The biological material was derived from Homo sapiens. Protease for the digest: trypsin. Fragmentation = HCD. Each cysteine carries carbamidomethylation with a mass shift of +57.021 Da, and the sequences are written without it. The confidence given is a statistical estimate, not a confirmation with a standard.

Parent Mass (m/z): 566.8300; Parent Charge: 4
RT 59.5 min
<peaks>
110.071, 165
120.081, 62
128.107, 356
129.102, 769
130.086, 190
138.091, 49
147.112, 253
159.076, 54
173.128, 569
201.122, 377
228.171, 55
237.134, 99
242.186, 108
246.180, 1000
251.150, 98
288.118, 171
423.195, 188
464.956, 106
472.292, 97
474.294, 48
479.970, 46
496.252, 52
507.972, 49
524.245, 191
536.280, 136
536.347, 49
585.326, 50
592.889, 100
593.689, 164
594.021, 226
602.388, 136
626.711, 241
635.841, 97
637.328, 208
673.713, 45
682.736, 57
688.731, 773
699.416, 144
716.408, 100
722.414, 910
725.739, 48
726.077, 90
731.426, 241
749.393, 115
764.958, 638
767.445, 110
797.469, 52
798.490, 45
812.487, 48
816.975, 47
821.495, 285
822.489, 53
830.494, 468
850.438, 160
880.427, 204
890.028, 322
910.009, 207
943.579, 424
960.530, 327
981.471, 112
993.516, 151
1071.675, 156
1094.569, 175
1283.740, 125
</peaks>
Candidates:
1. VTGEVHIGGVMLKLVEKLDVK (prob. 0.99)
Mods: none | Monoisotopic mass: 2263.2974 Da | Precursor error: -2.9 ppm | Share of listed intensity explained: 74% | Observed mass: 2263.291 Da | Residues the ladder does not order: G3-E4, V10-L12, L18-D19
Annotation: {"147.112": "y1", "246.180": "y2", "474.294": "y4", "602.388": "y5", "731.426": "y6", "830.494": "y7", "943.579": "y8", "472.292": "y8(2+)", "1071.675": "y9", "764.958": "y14(2+)", "821.495": "y15(2+)", "890.028": "y16(2+)", "593.689": "y16(3+)", "626.711": "y17(3+)", "688.731": "y19(3+)", "722.414": "y20(3+)", "201.122": "b2", "850.438": "b9", "767.445": "b15(2+)", "673.713": "b19(3+)", "129.102": "y1-H2O", "130.086": "y1-NH3", "228.171": "y2-H2O", "812.487": "y7-H2O", "699.416": "y12-NH3(2+)", "173.128": "a2", "159.076": "TG internal", "237.134": "VH internal", "242.186": "LK internal", "251.150": "HI internal", "288.118": "TGE internal", "423.195": "GEVH internal", "110.071": "imm(H)", "594.021": "y16(3+)+i"}